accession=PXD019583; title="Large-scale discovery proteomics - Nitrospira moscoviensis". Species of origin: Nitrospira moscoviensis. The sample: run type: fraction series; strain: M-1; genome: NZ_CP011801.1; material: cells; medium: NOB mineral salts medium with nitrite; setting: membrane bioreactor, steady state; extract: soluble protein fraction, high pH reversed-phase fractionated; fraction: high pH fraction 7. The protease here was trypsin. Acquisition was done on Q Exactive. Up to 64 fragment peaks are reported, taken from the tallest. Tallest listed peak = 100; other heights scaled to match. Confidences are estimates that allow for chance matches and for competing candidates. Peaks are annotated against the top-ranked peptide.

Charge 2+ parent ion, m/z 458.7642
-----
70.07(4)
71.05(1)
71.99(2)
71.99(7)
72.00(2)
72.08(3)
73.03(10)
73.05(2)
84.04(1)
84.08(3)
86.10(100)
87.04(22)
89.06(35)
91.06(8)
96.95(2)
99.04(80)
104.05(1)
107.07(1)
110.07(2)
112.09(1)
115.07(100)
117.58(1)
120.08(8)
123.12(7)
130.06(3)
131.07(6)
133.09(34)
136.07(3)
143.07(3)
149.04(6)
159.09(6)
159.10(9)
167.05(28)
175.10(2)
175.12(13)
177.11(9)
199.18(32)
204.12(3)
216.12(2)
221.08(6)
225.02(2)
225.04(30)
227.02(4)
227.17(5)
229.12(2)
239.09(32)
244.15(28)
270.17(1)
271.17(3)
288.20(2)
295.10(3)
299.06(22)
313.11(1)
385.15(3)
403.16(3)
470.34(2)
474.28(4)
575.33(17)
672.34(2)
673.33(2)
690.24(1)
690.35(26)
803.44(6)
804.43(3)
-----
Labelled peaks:
m/z 175.12: y1
m/z 288.20: y2
m/z 474.28: y3
m/z 575.33: y4
m/z 690.35: y5
m/z 803.44: y6
m/z 227.17: b2
m/z 271.17: y2-NH3
m/z 672.34: y5-H2O
m/z 199.18: a2
m/z 385.15: internal DTW-H2O
m/z 403.16: internal DTW
m/z 86.10: immonium L/I
m/z 112.09: immonium R-NH3
m/z 159.09: immonium W
ID: LLDTWIR
Conf.: highly likely, 95%
Mods: none | Calculated monoisotopic mass: 915.5178 Da | Intensity explained: 29% | Backbone bonds with an ion: 6 of 6 | Precursor neutral mass: 915.514 Da | Residues whose order the peaks leave open: none